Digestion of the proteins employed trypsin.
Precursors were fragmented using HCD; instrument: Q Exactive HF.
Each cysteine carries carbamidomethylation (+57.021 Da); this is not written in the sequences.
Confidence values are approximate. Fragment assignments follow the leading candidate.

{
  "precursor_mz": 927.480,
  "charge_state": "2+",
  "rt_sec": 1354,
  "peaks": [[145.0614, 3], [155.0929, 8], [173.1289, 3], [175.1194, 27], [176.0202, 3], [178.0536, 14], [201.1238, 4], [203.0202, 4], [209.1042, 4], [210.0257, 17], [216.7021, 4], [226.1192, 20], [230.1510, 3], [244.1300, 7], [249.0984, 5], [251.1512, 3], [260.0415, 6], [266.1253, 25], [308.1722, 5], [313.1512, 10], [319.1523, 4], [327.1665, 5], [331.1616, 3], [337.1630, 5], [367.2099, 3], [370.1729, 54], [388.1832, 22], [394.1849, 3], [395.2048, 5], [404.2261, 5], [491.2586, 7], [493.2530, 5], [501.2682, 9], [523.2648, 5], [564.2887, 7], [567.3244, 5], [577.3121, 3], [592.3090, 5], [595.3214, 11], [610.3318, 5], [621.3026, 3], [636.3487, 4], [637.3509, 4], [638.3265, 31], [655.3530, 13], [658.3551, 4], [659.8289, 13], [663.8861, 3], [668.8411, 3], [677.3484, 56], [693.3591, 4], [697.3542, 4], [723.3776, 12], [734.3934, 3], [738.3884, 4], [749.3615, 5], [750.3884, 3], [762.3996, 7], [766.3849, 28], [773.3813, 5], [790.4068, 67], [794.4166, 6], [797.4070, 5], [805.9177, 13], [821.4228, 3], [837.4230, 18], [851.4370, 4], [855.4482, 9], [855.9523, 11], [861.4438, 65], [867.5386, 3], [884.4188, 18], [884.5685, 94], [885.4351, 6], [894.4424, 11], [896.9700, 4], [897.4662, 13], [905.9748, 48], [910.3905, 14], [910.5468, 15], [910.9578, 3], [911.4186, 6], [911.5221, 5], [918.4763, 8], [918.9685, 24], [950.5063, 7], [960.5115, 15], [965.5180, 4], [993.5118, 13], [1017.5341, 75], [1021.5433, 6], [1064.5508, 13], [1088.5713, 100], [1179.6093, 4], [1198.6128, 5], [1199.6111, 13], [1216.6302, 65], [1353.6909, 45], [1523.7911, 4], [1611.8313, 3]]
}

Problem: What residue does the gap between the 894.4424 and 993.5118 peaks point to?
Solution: Here the gap is 99.0694, a match for valine (V) with its residue mass of 99.0684.

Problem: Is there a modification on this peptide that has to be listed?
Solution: Yes, as follows: carbamylation on the N-terminus.

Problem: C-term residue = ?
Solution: R, that is, arginine.

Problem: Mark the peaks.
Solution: 175.1194 = y1 +R; 404.2261 = y4 +GTA; 491.2586 = y5 +S; 592.3090 = y6 +T; 693.3591 = y7 +T; 790.4068 = y8 +P; 861.4438 = y9 +A; 960.5115 = y10 +V; 1017.5341 = y11 +G; 1088.5713 = y12 +A; 1216.6302 = y13 +Q; 1353.6909 = y14 +H; 677.3484 = y14++; 1523.7911 = y16 +GI; 762.3996 = y16++; 805.9177 = y17++ +S; 855.4482 = y18++ +V; 145.0614 = b1 +(carb)-T; 244.1300 = b2 +V; 331.1616 = b3 +S; 388.1832 = b4 +G; 501.2682 = b5 +I; 638.3265 = b6 +H; 766.3849 = b7 +Q; 837.4230 = b8 +A; 894.4424 = b9 +G; 993.5118 = b10 +V; 1064.5508 = b11 +A; 773.3813 = y8-NH3; 1198.6128 = y13-H2O; 1199.6111 = y13-NH3; 668.8411 = y14-NH3++; 797.4070 = y17-NH3++; 226.1192 = b2-H2O; 313.1512 = b3-H2O; 370.1729 = b4-H2O; 749.3615 = b7-NH3; 610.3318 = a6; 738.3884 = a7; 965.5180 = a10; 918.4763 = prec-H2O++; 918.9685 = prec-NH3++; 251.1512 = internal IH; 266.1253 = internal HQ; 308.1722 = internal GIH; 337.1630 = internal HQA; 394.1849 = internal HQAG; 395.2048 = internal SGIH; 855.9523 = y18++ 13C

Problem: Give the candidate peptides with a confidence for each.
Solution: (carb)-TVSGIHQAGVAPTTSGTAR
Assignment confidence: 85%
Other candidates: something unlisted (15%)

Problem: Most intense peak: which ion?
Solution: The peak at m/z 1088.5713 comes from y12, that is, the last 12 residues (AGVAPTTSGTAR), charge 1+.

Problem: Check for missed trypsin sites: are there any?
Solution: No missed cleavages.

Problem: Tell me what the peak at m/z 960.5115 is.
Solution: The peak at m/z 960.5115 is the ion y10, which here means the last 10 residues (VAPTTSGTAR), charge 1+.